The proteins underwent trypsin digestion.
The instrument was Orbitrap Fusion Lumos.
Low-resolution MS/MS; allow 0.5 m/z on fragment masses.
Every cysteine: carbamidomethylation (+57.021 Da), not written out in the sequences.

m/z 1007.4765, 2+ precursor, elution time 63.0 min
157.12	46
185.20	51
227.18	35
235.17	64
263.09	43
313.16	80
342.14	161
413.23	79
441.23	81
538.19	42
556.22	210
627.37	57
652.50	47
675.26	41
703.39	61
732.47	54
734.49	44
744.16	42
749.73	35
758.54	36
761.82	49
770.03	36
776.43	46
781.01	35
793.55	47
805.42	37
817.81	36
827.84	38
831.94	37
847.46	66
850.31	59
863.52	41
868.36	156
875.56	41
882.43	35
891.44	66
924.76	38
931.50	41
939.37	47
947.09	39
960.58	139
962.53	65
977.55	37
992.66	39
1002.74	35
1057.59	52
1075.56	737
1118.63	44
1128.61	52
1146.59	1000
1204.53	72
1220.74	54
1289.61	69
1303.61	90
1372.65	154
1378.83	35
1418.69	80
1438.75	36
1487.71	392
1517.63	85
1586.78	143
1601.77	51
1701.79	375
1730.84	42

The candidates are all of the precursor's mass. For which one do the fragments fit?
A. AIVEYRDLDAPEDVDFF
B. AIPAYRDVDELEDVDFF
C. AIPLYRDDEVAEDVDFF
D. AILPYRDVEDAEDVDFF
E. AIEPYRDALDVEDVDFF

AIVEYRDLDAPEDVDFF, choice A. In terms of matched b and y ions, the counts are 21 for A, 11 for B, 9 for C, 10 for D and 9 for E.

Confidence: 0.99
Fragment annotation:
1146.59 → b10
1075.56 → b9
1487.71 → b13
1701.79 → b15
868.36 → y7
1372.65 → b12
1586.78 → b14
960.58 → b8
313.16 → y2
413.23 → b4
847.46 → b7
850.31 → y7-H2O
732.47 → b6
1057.59 → b9-H2O
1128.61 → b10-H2O
1601.77 → y13
185.20 → b2
939.37 → y8
157.12 → a2
1118.63 → a10
1730.84 → y14
1438.75 → y12